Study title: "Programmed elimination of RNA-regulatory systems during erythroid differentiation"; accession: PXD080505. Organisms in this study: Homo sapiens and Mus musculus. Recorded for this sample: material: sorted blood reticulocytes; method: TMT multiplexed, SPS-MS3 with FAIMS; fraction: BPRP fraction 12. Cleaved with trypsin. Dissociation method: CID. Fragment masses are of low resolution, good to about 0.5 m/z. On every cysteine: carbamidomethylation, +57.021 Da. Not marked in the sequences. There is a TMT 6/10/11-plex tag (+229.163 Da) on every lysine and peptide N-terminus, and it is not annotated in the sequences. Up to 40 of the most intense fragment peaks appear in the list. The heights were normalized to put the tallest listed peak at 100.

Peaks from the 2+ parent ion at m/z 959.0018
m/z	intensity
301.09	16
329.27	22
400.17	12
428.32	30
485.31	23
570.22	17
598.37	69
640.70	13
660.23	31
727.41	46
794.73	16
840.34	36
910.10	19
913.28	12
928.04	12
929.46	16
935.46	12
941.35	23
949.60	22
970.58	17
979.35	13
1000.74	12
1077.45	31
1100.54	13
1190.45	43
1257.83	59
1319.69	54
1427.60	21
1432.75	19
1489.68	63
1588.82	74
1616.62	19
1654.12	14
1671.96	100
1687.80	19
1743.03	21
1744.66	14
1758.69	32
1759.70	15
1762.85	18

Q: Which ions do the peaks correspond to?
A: [(660.23, "y6+"), (1077.45, "y9+"), (1190.45, "y10+"), (1319.69, "y11+"), (1432.75, "y12+"), (1489.68, "y13+"), (1588.82, "y14+"), (794.73, "y14++"), (329.27, "b1+"), (428.32, "b2+"), (485.31, "b3+"), (598.37, "b4+"), (727.41, "b5+"), (840.34, "b6+"), (1000.74, "b7+"), (1257.83, "b9+"), (1427.60, "b11+"), (1671.96, "b13+"), (1743.03, "b14+"), (301.09, "a1+"), (400.17, "a2+"), (570.22, "a4+"), (1100.54, "a8+")]

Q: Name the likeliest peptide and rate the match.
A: VVGIELCQEAVEDAR
Estimated confidence: 99%

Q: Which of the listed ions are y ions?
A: y6, y9, y10, y11, y12, y13 and y14.